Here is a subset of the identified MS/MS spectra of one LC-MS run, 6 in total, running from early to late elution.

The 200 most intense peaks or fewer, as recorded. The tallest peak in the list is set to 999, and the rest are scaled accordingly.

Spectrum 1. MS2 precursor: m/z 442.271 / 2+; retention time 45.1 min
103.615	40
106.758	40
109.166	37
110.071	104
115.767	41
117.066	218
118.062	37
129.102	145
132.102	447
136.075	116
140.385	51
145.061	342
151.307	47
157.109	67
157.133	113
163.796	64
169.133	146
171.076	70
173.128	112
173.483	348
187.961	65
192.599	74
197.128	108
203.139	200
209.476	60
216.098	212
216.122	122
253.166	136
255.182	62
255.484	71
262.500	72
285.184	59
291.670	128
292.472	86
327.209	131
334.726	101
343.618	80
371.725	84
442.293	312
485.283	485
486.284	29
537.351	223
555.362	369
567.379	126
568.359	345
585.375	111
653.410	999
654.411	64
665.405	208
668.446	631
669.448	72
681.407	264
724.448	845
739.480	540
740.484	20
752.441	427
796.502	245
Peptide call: SGALRPVAL
Posterior probability: 0.99
Mods: none; Backbone bonds with an ion: 8 of 8; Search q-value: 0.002; From protein: Nuclear receptor subfamily 0 group B member 1 (NR0B1, P51843); Species: Homo sapiens
What each peak is: a7 (653.410) | a8 (724.448) | y6 (668.446) | y7 (739.480) | b5 (485.283) | y1 (132.102) | b8 (752.441) | y5 (555.362) | b2 (145.061) | b7 (681.407) | y8 (796.502) | a2 (117.066) | b3 (216.098) | y2 (203.139) | int PV-CO (169.133) | b6++ (291.670) | int PV (197.128) | y6++ (334.726) | y6 iso1 (669.448) | a7 iso1 (654.411) | b5 iso1 (486.284) | y7 iso1 (740.484)

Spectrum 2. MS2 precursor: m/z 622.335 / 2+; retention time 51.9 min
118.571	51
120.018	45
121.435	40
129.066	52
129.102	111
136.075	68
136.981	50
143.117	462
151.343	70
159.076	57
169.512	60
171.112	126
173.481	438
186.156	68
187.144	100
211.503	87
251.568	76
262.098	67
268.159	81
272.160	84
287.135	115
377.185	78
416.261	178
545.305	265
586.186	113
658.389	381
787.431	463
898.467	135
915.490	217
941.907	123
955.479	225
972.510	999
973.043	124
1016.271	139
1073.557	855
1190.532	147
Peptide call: GITGQELERQL
Posterior probability: 0.99
Mods: none; Backbone bonds with an ion: 7 of 10; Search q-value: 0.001; From protein: Alkyldihydroxyacetonephosphate synthase, peroxisomal (AGPS, O00116); Species: Homo sapiens
What each peak is: y8 (972.510) | y9 (1073.557) | y6 (787.431) | a2 (143.117) | y5 (658.389) | y4 (545.305) | y8-NH3 (955.479) | y7 (915.490) | y3 (416.261) | y7-NH3 (898.467) | b2 (171.112) | int TGQ (287.135) | b3 (272.160) | int TG (159.076)

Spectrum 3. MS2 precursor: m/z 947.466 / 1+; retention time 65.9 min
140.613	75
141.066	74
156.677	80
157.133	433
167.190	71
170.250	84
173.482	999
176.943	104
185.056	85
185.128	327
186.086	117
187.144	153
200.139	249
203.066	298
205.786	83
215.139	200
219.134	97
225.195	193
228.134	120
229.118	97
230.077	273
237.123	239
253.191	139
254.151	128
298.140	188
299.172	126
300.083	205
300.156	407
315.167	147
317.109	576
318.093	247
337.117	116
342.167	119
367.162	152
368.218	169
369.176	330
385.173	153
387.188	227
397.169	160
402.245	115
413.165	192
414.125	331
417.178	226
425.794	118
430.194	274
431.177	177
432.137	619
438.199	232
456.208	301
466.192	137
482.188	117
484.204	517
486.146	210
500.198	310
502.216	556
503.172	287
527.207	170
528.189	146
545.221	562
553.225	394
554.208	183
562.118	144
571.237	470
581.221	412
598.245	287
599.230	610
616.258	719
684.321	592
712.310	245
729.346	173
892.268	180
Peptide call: ALDSDNISL
Posterior probability: 0.99
Mods: none; Backbone bonds with an ion: 6 of 8; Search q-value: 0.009; From protein: Neuron navigator 1 (NAV1, Q8NEY1); Species: Homo sapiens
What each peak is: b6 (616.258) | int DSDN (432.137) | b6-NH3 (599.230) | int SDN (317.109) | b5 (502.216) | b5-H2O (484.204) | a2 (157.133) | b3 (300.156) | b4-H2O (369.176) | b2 (185.128) | b6-H2O (598.245) | int SDNI (430.194) | int DSD (318.093) | b7-NH3 (712.310) | b4 (387.188) | int DSD-H2O (300.083) | int LDSD (431.177) | b7 (729.346) | int NIS (315.167) | y2 (219.134)

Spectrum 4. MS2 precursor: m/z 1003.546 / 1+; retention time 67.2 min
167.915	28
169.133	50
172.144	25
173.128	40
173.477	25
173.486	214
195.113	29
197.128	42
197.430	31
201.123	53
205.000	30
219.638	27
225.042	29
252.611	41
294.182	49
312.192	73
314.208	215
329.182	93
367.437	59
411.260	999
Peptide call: SLQYTPPVV
Posterior probability: 0.95
Mods: none; Backbone bonds with an ion: 4 of 8; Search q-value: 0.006; From protein: Cyclin-T1 (CCNT1, O60563); Species: Homo sapiens
What each peak is: y4 (411.260) | y3 (314.208) | b3 (329.182) | b2 (201.123) | int PV-CO (169.133) | int PPV (294.182) | int PV (197.128) | a2 (173.128) | int PP (195.113)

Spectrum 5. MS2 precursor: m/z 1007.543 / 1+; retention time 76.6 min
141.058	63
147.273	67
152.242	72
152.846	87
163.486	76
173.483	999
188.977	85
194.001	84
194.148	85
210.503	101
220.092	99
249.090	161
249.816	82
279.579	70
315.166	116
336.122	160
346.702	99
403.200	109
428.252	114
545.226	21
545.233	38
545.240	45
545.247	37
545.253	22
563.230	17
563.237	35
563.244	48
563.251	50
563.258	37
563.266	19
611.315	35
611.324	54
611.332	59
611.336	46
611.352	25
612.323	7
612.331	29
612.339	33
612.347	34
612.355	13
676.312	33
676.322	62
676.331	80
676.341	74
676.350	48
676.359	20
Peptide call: TM(ox)SLNIITV
Posterior probability: 0.90
Mods: oxidation on M2; Backbone bonds with an ion: 4 of 8; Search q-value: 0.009
What each peak is: b2 (249.090) | b3 (336.122) | b6 (676.331) | b5 (563.251) | b5-H2O (545.240) | b6-CH4SO (612.339)

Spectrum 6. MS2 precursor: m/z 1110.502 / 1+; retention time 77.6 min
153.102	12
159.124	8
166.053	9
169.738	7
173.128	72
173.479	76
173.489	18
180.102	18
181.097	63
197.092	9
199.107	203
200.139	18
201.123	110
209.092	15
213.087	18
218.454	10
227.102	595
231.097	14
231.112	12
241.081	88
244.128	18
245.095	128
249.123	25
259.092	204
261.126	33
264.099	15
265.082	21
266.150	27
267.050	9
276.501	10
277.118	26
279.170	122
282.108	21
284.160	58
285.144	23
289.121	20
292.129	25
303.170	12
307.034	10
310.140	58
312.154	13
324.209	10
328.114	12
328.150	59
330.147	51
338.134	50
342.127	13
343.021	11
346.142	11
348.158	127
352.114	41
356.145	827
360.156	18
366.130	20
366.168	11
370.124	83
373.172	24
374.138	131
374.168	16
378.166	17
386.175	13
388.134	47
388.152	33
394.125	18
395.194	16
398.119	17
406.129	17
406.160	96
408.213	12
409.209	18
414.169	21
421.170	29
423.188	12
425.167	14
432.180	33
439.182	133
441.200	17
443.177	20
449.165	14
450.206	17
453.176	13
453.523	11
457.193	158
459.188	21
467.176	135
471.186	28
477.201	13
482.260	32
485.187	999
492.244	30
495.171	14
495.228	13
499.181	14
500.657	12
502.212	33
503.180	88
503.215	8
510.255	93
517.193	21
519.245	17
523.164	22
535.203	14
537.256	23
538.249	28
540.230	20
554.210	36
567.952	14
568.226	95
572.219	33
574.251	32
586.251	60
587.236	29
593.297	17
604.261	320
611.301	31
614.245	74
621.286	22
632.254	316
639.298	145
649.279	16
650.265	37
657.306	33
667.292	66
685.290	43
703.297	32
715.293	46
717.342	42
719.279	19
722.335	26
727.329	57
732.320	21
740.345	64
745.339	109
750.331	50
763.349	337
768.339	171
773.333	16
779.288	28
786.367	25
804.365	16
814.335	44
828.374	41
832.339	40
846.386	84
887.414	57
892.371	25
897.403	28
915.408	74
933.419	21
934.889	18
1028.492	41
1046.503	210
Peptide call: SLM(ox)PEEEFL
Posterior probability: 0.90
Mods: oxidation on M3; Backbone bonds with an ion: 5 of 8; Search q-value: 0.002; From protein: Splicing factor 3A subunit 1 (SF3A1, Q15459); Species: Homo sapiens
What each peak is: y6 (763.349) | parent-CH4SO (1046.503) | b7-CH4SO (768.339) | b6-CH4SO (639.298) | b3 (348.158) | y2 (279.170) | b2 (201.123) | y6-H2O (745.339) | b5-CH4SO (510.255) | y7-CH4SO (846.386) | b8-CH4SO (915.408) | a2 (173.128) | b3-CH4SO (284.160) | b7-H2O (814.335) | b6-H2O (685.290) | b7 (832.339) | b6 (703.297) | b5 (574.251) | y7-H2O (892.371) | y4 (537.256) | y4-H2O (519.245) | y3 (408.213)

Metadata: Species sampled: Homo sapiens. Recorded for this sample: run type: fraction series; strain: SK-N-MC expressing HLA-A*02:01; material: cells; health: Ewing sarcoma; treatment: untreated; extract: HLA class I peptides (bb7.2 immunoprecipitation); fraction: 8. The peptides were analyzed without enzymatic digestion. What were the spectra measured on? Orbitrap Fusion.